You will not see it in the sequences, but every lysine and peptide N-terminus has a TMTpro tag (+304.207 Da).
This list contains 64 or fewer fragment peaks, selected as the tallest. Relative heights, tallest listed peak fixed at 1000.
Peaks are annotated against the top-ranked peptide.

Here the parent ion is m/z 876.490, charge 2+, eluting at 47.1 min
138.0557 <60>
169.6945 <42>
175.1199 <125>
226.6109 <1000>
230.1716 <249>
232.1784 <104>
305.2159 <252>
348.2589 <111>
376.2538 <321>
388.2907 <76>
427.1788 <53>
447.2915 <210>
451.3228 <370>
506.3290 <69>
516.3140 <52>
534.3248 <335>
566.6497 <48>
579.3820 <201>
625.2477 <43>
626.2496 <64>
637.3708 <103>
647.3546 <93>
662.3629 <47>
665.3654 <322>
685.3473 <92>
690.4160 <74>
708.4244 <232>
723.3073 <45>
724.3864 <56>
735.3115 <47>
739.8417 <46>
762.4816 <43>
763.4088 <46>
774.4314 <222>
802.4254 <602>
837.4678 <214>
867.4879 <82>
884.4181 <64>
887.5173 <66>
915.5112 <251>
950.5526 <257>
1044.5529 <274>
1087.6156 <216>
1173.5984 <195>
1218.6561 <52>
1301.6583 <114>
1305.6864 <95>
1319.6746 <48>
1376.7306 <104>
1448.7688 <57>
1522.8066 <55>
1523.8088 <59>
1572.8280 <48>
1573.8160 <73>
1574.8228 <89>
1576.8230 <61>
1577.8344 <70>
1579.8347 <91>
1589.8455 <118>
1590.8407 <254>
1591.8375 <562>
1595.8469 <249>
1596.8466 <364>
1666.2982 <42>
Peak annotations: y1 (451.3228), y2 (579.3820), y3 (708.4244), y4 (837.4678), y5 (950.5526), y6 (1087.6156), y7 (1218.6561), y8 (1305.6864), y9 (1376.7306), b1 (376.2538), b2 (447.2915), b3 (534.3248), b4 (665.3654), b5 (802.4254), b6 (915.5112), b7 (1044.5529), b8 (1173.5984), b9 (1301.6583), y3-H2O (690.4160), b3-H2O (516.3140), b4-H2O (647.3546), a1 (348.2589), a3 (506.3290), a4 (637.3708), a5 (774.4314), a6 (887.5173), precursor-H2O++ (867.4879), int ASMH (427.1788), tag ion (305.2159)
Proposed sequence: AASMHLEEQK [secure]
Elemental formula: C63[13C]14H128N16[15N]4O23S | Calculated mass: 1750.9533 Da | Share of listed intensity explained: 55% | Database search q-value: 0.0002 | Protein match: Nesprin-1 (Syne1, Q6ZWR6) | Species: Mus musculus | Measured neutral mass: 1750.965 Da

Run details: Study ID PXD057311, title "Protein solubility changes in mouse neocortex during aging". organism=Mus musculus. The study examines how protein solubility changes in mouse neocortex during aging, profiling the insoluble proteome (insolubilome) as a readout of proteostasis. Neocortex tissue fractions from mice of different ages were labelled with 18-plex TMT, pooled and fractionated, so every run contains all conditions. The digesting enzyme was trypsin. The instrument was Orbitrap Exploris 480, and the fragmentation method was HCD.